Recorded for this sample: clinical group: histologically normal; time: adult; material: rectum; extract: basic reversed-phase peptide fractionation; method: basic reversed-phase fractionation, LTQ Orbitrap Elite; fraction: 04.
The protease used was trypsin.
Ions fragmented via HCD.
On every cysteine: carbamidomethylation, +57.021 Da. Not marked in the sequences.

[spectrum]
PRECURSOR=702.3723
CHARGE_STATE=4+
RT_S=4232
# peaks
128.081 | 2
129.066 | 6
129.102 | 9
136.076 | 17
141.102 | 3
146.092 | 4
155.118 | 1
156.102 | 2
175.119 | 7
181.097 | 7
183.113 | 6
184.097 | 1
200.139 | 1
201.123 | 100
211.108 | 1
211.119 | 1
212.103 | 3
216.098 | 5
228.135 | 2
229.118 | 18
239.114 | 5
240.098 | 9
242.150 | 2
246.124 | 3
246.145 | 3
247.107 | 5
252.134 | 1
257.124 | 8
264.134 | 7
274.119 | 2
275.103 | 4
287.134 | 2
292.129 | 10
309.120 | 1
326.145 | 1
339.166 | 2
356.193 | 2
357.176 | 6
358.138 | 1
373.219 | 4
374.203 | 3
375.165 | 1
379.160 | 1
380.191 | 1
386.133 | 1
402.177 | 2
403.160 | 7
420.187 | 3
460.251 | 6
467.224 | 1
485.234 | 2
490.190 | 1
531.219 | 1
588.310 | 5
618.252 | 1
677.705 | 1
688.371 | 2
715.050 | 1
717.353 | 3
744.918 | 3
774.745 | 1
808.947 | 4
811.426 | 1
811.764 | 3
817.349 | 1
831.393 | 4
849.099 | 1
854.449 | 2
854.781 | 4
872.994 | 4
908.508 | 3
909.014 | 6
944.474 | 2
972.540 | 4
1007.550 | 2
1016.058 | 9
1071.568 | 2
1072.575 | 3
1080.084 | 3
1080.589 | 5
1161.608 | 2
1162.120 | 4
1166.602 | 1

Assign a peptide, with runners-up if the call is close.
DLQQYQSQAKQLFRKLNEQSPTR
Confidence: very strong, 99%

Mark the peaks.
y1	175.119
y3	373.219
y4	460.251
y5	588.310
y6	717.353
y7	831.393
y8	944.474
y9	1072.575
y11²⁺	688.371
y12²⁺	744.918
y13²⁺	808.947
y14²⁺	872.994
y15²⁺	908.508
y16²⁺	972.540
y17²⁺	1016.058
y17³⁺	677.705
y18²⁺	1080.084
y19²⁺	1161.608
y19³⁺	774.745
b2	229.118
b3	357.176
b4	485.234
y3-NH3	356.193
y17-NH3²⁺	1007.550
y18-NH3²⁺	1071.568
b2-H2O	211.108
b3-H2O	339.166
b4-H2O	467.224
a2	201.123
internal AK	200.139
internal QS	216.098
internal LN	228.135
internal LQ	242.150
internal QQ	257.124
internal QY-CO	264.134
internal SQA	287.134
internal QY	292.129
internal YQS	379.160
internal QQY	420.187
immonium Y	136.076
y15²⁺ M+1	909.014
y18²⁺ M+1	1080.589

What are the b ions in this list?
b2, b3 and b4.